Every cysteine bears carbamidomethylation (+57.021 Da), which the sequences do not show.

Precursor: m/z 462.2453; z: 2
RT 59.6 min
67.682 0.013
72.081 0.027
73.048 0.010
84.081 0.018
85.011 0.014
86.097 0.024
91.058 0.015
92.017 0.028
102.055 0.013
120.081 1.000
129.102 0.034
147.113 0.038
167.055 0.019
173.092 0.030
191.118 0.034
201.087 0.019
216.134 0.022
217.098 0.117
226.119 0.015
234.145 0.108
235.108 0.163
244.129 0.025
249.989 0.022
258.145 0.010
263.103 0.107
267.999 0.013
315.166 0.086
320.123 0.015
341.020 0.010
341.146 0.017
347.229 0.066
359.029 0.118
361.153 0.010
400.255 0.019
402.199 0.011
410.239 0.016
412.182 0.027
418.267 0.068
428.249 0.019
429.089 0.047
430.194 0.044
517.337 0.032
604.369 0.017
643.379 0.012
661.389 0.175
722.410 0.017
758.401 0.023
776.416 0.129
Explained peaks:
y1 +K 147.11
y2 +S 234.15
y3 +I 347.23
y4 +A 418.27
y5 +V 517.34
y6 +S 604.37
y7 +G 661.39
y8 +N(deam) 776.42
b2 +FN(deam) 263.10
b3 +G 320.12
y1-H2O 129.10
y2-H2O 216.13
y4-H2O 400.26
y7-H2O 643.38
y8-H2O 758.40
a2 235.11
int GSV-H2O 226.12
int GSV 244.13
int SVA 258.15
int GSVA 315.17
imm(V) 72.08
imm(K-NH3) 84.08
imm(L/I) 86.10
imm(F) 120.08
Top hit: FN(deam)GSVAISK (almost certain, 99%)
Modified residues: deamidation on N2; Elemental formula: C41H66N10O14; Calculated monoisotopic mass: 922.4760 Da; Precursor mass error: +0.1 ppm; Backbone bonds with an ion: 8 of 8; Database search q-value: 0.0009

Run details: The peptides result from digestion with trypsin. Measured on Q Exactive.